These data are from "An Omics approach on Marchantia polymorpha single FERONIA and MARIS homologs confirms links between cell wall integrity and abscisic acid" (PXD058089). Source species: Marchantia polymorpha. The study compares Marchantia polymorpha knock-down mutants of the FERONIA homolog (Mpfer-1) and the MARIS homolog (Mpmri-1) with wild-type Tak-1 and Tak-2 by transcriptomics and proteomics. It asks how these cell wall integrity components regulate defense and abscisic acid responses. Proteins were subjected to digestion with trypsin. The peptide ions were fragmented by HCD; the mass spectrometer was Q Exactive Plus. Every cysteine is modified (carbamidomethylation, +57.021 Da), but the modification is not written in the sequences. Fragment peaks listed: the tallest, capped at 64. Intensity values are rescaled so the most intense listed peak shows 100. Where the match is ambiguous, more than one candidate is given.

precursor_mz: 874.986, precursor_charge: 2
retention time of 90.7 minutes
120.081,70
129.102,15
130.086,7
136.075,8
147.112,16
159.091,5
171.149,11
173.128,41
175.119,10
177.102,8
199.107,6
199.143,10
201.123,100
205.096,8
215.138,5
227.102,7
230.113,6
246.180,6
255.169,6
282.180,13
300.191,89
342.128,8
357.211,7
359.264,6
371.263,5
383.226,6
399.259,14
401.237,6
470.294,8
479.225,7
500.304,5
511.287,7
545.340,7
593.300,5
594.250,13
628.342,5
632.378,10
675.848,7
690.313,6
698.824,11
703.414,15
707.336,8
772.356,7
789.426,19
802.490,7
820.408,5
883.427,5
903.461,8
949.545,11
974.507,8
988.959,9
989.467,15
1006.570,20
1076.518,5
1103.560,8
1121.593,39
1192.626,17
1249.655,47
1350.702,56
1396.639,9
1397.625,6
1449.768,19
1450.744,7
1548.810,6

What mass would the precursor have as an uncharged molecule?
Subtract 1.00728 from the m/z and multiply the result by 2: 1747.957 Da.

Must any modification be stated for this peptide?
Yes (deamidation on N8).

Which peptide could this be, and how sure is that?
TVVVTGAN[Deamidated]GFIASWVVK
Estimated probability: 99%

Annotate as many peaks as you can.
120.081 Imm-F, 129.102 y1-H2O, 130.086 y1-NH3, 147.112 y1, 159.091 Imm-W, 171.149 internal VV-CO, 173.128 a2, 177.102 internal GF-CO, 199.143 internal VV, 201.123 b2, 205.096 internal GF, 230.113 internal TGA, 246.180 y2, 282.180 b3-H2O, 300.191 b3, 357.211 internal VVTG, 371.263 a4, 399.259 b4, 500.304 b5, 675.848 y13^2+, 949.545 y8, 1006.570 y9, 1121.593 y10, 1192.626 y11, 1249.655 y12, 1350.702 y13, 1449.768 y14

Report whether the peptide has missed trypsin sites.
No, none.

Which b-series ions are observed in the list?
b2, b3, b4 and b5.

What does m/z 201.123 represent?
The ion observed at m/z 201.123 is b2. It represents the first 2 residues (TV), charge 1+.

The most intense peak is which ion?
The ion observed at m/z 201.123 is b2. It represents the first 2 residues (TV), charge 1+.